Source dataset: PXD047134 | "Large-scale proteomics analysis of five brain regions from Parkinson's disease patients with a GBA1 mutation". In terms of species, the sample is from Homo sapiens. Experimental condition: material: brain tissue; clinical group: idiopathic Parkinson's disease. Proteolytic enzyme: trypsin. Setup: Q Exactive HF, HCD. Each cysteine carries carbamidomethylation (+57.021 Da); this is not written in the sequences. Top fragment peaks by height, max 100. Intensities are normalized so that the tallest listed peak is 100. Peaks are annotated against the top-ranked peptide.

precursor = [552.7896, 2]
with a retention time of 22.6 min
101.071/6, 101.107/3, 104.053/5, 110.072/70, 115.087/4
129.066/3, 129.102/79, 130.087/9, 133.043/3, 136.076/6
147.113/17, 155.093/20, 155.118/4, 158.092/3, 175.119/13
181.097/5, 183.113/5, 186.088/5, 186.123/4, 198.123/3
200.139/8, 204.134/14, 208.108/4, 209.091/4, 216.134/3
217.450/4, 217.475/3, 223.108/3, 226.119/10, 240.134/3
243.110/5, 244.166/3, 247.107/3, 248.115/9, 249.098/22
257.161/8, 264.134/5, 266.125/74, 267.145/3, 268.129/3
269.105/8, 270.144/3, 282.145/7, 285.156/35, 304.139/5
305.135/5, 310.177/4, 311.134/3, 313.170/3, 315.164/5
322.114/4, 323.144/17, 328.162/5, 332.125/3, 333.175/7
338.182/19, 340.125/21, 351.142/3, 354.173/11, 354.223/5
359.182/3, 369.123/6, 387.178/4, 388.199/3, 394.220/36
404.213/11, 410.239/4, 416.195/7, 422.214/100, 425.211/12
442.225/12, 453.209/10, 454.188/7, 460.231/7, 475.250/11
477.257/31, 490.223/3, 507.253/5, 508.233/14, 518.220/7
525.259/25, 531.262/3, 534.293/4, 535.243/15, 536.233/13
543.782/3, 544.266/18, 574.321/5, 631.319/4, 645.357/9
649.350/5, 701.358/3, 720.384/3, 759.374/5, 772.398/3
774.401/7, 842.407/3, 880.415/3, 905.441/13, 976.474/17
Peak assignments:
m/z 147.11: y1 +K
m/z 204.13: y2 +G
m/z 333.18: y3 +Q(deam)
m/z 404.21: y4 +A
m/z 475.25: y5 +A
m/z 574.32: y6 +V
m/z 645.36: y7 +A
m/z 774.40: y8 +E
m/z 905.44: y9 +M
m/z 976.47: y10 +A
m/z 200.14: b2 +KA
m/z 460.23: b4 +ME
m/z 531.26: b5 +A
m/z 701.36: b7 +VA
m/z 772.40: b8 +A
m/z 129.10: y1-18
m/z 130.09: y1-17
m/z 186.12: y2-18
m/z 315.16: y3-18
m/z 183.11: b2-17
m/z 313.17: b3-18
m/z 442.23: b9-18^2
m/z 101.11: a1
m/z 543.78: prec-18^2
m/z 544.27: prec-17^2
m/z 104.05: Imm-M
Suggested sequence: KAMEAVAAQ(deam)GK
Est. probability: 0.99
Other possibilities: none
PTMs: deamidation on Q9 | Theoretical neutral mass: 1103.5645 Da | Matched intensity: 26% | Precursor neutral mass: 1103.565 Da